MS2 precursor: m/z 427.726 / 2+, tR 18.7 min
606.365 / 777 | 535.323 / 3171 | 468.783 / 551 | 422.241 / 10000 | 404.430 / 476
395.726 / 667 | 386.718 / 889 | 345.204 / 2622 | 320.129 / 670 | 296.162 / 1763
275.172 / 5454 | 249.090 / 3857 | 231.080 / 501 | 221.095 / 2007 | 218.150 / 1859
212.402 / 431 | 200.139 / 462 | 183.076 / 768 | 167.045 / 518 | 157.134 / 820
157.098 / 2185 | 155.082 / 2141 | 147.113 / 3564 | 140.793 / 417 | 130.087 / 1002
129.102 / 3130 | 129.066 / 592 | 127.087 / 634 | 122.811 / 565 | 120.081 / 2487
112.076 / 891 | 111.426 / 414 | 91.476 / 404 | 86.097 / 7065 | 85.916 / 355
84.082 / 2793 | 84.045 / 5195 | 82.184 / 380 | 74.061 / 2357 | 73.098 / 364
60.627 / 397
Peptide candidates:
#1 M(ox)TAIFGAK (high, 99%)
Mods: oxidation on M1 | Monoisotopic mass: 853.4368 Da | Intensity explained: 73% | Order not fixed by the main ion series: M1-T2
Matched peaks: 74.061 is Imm-T | 84.082 is Imm-K-NH3 | 86.097 is Imm-L/I | 120.081 is Imm-F | 129.066 is internal GA | 129.102 is y1-H2O+ | 130.087 is y1-NH3+ | 147.113 is y1+ | 200.139 is y2-H2O+ | 218.150 is y2+ | 221.095 is a2+ | 231.080 is b2-H2O+ | 249.090 is b2+ | 275.172 is y3+ | 320.129 is b3+ | 345.204 is y7-H2O++ | 395.726 is prec-CH4SO++ | 422.241 is y4+ | 535.323 is y5+ | 606.365 is y6+

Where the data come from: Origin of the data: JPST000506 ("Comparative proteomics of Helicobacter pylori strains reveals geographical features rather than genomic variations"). Sample conditions: organism: Helicobacter pylori. The sample was digested using trypsin.